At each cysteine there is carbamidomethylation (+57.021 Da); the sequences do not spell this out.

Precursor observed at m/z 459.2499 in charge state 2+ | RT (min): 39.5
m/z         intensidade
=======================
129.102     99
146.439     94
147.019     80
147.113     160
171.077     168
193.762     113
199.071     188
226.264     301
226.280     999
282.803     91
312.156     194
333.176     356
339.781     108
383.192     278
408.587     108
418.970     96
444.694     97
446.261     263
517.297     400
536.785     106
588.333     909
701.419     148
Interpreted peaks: 588.333 = y6, 517.297 = y5, 333.176 = y3, 383.192 = b4-H2O, 446.261 = y4, 312.156 = b3-H2O, 199.071 = b2-H2O, 147.113 = y1, 701.419 = y7, 129.102 = y1-H2O
Top candidate: ESIAAIGEK (almost certain)
Modifications: none
Chemical formula: C39H68N10O15
Mass error: -1.4 ppm
Bond coverage: 6 of 8
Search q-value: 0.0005
Observed mass: 916.485 Da
Order not shown by the fragments: E1-S2, G7-E8

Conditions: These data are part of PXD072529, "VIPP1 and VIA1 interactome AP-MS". The study covers Synechocystis sp. PCC 6803 and Chlamydomonas reinhardtii. Sample conditions: extract: co-immunoprecipitation eluate, in-gel trypsin digest. Protein digestion was performed with trypsin. Precursors were fragmented using HCD.